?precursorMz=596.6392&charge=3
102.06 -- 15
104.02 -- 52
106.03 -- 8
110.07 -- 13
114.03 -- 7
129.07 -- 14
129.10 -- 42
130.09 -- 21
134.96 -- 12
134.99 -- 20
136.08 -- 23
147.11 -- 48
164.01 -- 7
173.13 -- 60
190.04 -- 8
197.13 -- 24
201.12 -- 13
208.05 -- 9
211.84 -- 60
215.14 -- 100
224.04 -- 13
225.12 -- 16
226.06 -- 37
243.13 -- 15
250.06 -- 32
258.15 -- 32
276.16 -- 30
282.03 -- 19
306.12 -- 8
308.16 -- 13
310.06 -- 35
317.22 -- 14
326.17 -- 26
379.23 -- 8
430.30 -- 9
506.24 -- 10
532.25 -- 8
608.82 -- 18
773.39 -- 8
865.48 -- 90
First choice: EITVEAGRPDTITEEK
Confidence: highly likely
Modifications: none | Formula: C75H126N20O30 | Calculated monoisotopic mass: 1786.8949 Da | Precursor error: +0.5 ppm | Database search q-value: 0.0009 | Source protein: Oxygen-independent coproporphyrinogen-III oxidase-like protein HemZ (hemZ, Q796V8) | Organism: Bacillus subtilis | Residues the ladder does not order: E1-I2, T3-E5, A6-I12, T13-E14
Identified fragments:
mz,ion
147.11,y1
276.16,y2
506.24,y4
608.82,y11++
773.39,y14++
243.13,b2
129.10,y1-H2O
130.09,y1-NH3
258.15,y2-H2O
225.12,b2-H2O
326.17,b3-H2O
102.06,a1
215.14,a2

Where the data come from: Sample origin: Bacillus subtilis subsp. subtilis str. 168. Digestion: trypsin. Measurements were performed with Q Exactive as the instrument.